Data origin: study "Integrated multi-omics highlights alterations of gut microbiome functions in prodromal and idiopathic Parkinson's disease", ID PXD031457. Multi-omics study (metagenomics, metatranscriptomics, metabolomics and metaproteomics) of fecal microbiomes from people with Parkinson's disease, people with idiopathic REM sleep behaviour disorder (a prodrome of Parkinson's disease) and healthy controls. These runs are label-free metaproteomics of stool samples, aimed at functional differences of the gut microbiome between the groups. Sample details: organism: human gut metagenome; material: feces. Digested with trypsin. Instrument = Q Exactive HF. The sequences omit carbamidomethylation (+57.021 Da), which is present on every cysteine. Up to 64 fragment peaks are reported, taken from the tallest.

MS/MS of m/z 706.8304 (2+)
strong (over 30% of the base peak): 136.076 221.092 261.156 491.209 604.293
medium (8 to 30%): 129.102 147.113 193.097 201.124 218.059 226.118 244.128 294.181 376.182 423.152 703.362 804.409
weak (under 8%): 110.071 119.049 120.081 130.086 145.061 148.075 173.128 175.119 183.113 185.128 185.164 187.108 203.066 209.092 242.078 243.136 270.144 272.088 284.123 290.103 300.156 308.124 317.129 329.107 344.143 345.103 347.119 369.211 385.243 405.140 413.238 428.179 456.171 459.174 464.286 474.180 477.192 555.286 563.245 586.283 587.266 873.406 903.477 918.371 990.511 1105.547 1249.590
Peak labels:
  147.113 y1
  261.156 y2
  376.182 y3
  491.209 y4
  604.293 y5
  703.362 y6
  804.409 y7
  903.477 y8
  990.511 y9
  1249.590 y12
  221.092 b2
  308.124 b3
  423.152 b4
  129.102 y1-H2O
  130.086 y1-NH3
  244.128 y2-NH3
  474.180 y4-NH3
  586.283 y5-H2O
  587.266 y5-NH3
  405.140 b4-H2O
  193.097 a2
  145.061 int(GS)
  173.128 int(VT-CO)
  183.113 int(VT-H2O)
  187.108 int(SV)
  201.124 int(VT)
  203.066 int(SD)
  344.143 int(LN(+0.98)D)
  345.103 int(N(+0.98)DN)
  347.119 int(GSDS)
  136.076 Imm-Y
Candidate: YGSDSVTVLN(+0.98)DNK [confident, 98%]
Calculated mass: 1411.6467 Da; Precursor mass error: -0.3 ppm; Bond coverage: 12 of 12; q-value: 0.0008; Precursor neutral mass: 1411.646 Da; Order not shown by the fragments: none